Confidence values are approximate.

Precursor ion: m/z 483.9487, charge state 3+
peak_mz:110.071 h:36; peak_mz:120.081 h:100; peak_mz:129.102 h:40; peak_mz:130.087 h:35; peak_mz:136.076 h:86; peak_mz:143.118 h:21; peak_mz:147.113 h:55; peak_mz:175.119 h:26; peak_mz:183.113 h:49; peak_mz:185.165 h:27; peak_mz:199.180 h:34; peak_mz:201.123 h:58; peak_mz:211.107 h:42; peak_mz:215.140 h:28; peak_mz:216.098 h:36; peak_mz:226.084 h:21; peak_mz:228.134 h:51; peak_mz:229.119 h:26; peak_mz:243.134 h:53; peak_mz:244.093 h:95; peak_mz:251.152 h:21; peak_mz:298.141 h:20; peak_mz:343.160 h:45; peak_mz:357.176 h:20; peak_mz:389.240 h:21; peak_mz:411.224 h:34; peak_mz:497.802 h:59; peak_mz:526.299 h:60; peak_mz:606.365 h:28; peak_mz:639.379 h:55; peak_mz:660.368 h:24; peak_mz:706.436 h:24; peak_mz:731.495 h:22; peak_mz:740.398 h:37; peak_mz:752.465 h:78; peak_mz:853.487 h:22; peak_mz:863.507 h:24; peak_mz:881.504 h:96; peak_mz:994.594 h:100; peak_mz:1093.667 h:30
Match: INEVLELLHLEK [0.99]
Mods: none
Elemental formula: C66H112N16O20
Calculated mass: 1448.8239 Da
Matched intensity: 69%
Fragment assignments: 110.07 immonium H | 129.10 y1-H2O | 130.09 y1-NH3 | 147.11 y1 | 201.12 internal EV-CO | 211.11 b2-NH3 | 215.14 internal LE-CO | 216.10 internal NE-CO | 226.08 internal NE-H2O | 228.13 b2 | 229.12 internal EV | 243.13 internal LE | 244.09 internal NE | 251.15 internal LH | 343.16 internal NEV | 357.18 b3 | 389.24 y3 | 497.80 y8++ | 526.30 y4 | 639.38 y5 | 660.37 y11-NH3++ | 752.47 y6 | 863.51 y7-H2O | 881.50 y7 | 994.59 y8 | 1093.67 y9

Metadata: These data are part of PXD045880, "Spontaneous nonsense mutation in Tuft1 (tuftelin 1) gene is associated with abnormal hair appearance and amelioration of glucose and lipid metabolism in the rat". Sample: Rattus norvegicus. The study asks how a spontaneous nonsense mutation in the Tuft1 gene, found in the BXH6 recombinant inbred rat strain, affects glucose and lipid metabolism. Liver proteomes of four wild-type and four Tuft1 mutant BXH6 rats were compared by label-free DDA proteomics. Peptides were generated by digestion with trypsin. Mass spectrometer: Orbitrap Exploris 480. Fragmentation method: HCD.